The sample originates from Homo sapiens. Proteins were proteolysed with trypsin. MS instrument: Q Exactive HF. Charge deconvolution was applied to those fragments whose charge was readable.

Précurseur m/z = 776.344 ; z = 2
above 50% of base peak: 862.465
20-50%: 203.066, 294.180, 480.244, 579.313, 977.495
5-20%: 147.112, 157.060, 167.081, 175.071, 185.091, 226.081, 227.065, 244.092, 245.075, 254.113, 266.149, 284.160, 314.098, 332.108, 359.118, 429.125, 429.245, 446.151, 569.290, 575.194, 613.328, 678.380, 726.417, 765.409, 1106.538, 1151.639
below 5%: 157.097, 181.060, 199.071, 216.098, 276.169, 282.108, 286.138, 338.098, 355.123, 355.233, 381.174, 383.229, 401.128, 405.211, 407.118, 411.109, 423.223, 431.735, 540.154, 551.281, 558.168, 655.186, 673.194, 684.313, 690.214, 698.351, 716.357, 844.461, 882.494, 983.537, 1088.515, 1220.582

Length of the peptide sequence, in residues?
Peptide length = 14 residues.

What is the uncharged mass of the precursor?
Computed: 1550.673 Da. Method: (m/z − 1.00728) × 2.

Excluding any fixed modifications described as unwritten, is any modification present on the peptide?
The answer is no.

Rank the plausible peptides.
SDENEDPSVVGEFK
Match confidence: 0.99

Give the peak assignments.
y1 +K 147.112 | y2 +F 294.180 | y3 +E 423.223 | y4 +G 480.244 | y5 +V 579.313 | y6 +V 678.380 | y7 +S 765.409 | y8 +P 862.465 | y8(2+) 431.735 | y9 +D 977.495 | y10 +E 1106.538 | y11 +N 1220.582 | b2 +SD 203.066 | b3 +E 332.108 | b4 +N 446.151 | b5 +E 575.194 | b6 +D 690.214 | y2-H2O 276.169 | y3-H2O 405.211 | y8-H2O 844.461 | y10-H2O 1088.515 | b3-H2O 314.098 | b4-NH3 429.125 | b5-NH3 558.168 | b6-NH3 673.194 | a2 175.071 | internal VG 157.097 | internal PS-H2O 167.081 | internal PS 185.091 | internal EN-CO 216.098 | internal EN-H2O 226.081 | internal DE-H2O 227.065 | internal EN 244.092 | internal DE 245.075 | internal PSV-H2O 266.149 | internal PSV 284.160 | internal VGE 286.138 | internal DEN 359.118 | internal PSVV 383.229 | internal PSVVGE 569.290

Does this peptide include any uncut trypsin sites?
It has none.

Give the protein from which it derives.
Myoferlin (MYOF, Q9NZM1), residues 1508 to 1521.

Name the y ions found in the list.
y1, y2, y3, y4, y5, y6, y7, y8, y9, y10 and y11.

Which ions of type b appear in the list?
b2, b3, b4, b5 and b6.